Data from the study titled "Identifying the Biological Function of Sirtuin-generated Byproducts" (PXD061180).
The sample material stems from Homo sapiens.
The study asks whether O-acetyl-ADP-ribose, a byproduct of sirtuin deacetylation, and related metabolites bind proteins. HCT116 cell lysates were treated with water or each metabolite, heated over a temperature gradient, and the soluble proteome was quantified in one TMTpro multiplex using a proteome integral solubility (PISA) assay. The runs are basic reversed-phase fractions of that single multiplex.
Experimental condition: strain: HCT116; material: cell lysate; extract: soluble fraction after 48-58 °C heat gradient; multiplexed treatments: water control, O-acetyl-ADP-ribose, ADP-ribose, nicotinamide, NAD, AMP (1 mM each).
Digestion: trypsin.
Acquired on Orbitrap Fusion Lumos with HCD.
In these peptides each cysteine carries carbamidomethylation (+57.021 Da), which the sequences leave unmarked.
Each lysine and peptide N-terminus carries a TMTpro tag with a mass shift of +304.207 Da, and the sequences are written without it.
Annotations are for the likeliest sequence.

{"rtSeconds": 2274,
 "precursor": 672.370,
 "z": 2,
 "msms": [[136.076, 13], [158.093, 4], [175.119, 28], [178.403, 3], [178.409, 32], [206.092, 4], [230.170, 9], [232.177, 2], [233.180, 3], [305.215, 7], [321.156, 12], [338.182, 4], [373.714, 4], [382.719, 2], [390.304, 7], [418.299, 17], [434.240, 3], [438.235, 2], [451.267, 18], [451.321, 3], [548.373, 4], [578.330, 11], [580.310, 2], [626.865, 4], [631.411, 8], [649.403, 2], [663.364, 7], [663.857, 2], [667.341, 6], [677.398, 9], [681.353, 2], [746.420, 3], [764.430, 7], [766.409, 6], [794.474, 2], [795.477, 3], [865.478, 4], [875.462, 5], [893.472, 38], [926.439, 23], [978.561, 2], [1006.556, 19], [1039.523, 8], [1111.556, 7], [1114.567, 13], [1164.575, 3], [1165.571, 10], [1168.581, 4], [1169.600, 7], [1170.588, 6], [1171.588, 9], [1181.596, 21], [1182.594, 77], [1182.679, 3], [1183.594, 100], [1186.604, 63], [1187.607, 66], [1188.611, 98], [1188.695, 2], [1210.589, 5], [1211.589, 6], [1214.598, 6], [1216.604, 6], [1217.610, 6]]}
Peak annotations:
175.119	y_1 +R
338.182	y_2 +Y
451.267	y_3 +I
580.310	y_4 +E
667.341	y_5 +S
766.409	y_6 +V
926.439	y_7 +C
418.299	b_1 +L
578.330	b_2 +C
677.398	b_3 +V
764.430	b_4 +S
893.472	b_5 +E
1006.556	b_6 +I
158.093	y_1-17
321.156	y_2-17
434.240	y_3-17
746.420	b_4-18
875.462	b_5-18
390.304	a_1
649.403	a_3
865.478	a_5
978.561	a_6
663.364	prec-18^2
663.857	prec-17^2
136.076	Imm-Y
305.215	cleaved tag
Potential peptides:
1) LCVSEIYR (99%)
Modifications: only the fixed ones
Molecular formula: C53[13C]7H99N13[15N]2O17S
Calculated mass: 1342.7240 Da
From protein: Insulin-like growth factor 1 receptor (IGF1R, P08069)
Location: 454-461
Measured neutral mass: 1342.725 Da